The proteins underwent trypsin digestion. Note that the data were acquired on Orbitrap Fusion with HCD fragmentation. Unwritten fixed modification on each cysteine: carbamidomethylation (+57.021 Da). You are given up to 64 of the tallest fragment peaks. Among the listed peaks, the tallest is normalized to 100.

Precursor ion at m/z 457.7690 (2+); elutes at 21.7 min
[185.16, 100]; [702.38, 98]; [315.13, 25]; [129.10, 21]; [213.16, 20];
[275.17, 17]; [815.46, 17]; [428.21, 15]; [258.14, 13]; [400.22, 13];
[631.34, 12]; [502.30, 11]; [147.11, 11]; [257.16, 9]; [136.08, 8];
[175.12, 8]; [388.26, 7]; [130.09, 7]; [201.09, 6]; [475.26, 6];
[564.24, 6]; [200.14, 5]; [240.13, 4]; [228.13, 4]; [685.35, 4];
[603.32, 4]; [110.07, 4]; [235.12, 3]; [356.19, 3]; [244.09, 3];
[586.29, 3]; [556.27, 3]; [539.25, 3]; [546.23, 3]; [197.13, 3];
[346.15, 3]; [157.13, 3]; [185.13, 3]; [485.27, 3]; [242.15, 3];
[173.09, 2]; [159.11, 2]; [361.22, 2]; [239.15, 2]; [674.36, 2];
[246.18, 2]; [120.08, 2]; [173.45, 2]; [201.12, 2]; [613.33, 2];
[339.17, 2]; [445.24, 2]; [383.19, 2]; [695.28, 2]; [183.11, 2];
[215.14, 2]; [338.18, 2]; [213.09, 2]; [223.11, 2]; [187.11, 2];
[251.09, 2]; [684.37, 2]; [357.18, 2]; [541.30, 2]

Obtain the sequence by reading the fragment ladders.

The precursor sits at m/z 457.7690 with charge 2+, so the neutral mass is 913.523 Da.

y ladder as read from the C-terminus, with water plus a proton (19.018) as the base:
y1 147.11: +128.09 = K
y2 275.17: +128.06 = Q
y3 388.26: +113.09 = L/I
y4 502.30: +114.04 = N
y5 631.34: +129.04 = E
y6 702.38: +71.04 = A
y7 815.46: +113.08 = L/I
Taking the last y ion from MH+ leaves 99.07 = V

Record: peptide VIAENIQK, matched; mass 913.523 Da, calculated. The ladders do not distinguish L from I.

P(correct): 99%
Fragment assignments: 185.16 a2+ | 702.38 y6+ | 315.13 int. AEN | 129.10 y1-H2O+ | 213.16 b2+ | 275.17 y2+ | 815.46 y7+ | 428.21 int. IAEN | 258.14 y2-NH3+ | 631.34 y5+ | 502.30 y4+ | 147.11 y1+ | 257.16 y2-H2O+ | 388.26 y3+ | 130.09 y1-NH3+ | 201.09 int. AE | 200.14 int. NI-CO | 228.13 int. NI | 685.35 y6-NH3+ | 356.19 int. NIQ | 244.09 int. EN | 157.13 int. IA-CO | 185.13 int. IA | 485.27 y4-NH3+ | 242.15 int. IQ | 173.09 int. AE-CO | 613.33 y5-H2O+ | 339.17 int. ENI-H2O | 684.37 y6-H2O+ | 357.18 int. ENI